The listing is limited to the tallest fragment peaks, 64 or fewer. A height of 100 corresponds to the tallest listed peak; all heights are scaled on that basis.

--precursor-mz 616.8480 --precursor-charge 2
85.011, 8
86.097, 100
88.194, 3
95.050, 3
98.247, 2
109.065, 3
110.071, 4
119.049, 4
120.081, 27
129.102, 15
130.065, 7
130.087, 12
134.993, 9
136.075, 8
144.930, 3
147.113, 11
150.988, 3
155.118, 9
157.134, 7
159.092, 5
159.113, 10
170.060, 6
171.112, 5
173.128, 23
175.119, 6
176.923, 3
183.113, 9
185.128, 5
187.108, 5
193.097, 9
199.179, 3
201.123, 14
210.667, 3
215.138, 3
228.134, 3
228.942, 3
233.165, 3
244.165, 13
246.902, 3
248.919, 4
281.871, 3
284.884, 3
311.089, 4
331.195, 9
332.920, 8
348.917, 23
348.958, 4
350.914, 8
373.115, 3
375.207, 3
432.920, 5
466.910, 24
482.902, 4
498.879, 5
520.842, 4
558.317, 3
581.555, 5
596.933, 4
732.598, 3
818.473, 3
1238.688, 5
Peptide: ISVDFINISPK [99%]
Mods: none | Formula: C57H93N13O17 | Share of listed intensity explained: 51% | Cleavages seen: 6 of 10 | From protein: Aspartokinase (BG04_1055, A0A0B6ADD9) | Species: Priestia megaterium | Neutral mass: 1231.681 Da | Order not fixed by the main ion series: I1-S2, V3-D4, F5-I6, N7-I8
Marked peaks: 86.097: immonium L/I; 120.081: immonium F; 129.102: y1-H2O; 130.087: y1-NH3; 147.113: y1; 159.113: internal SV-CO; 173.128: a2; 183.113: b2-H2O; 187.108: internal SV; 201.123: b2; 228.134: internal IN; 244.165: y2; 331.195: y3; 558.317: y5; 818.473: y7

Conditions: The sample derives from Priestia megaterium NBRC 15308 = ATCC 14581. Sample details: strain: NBRC 15308 (ATCC 14581). Proteins were proteolysed with trypsin. The mass spectrometer was Q Exactive.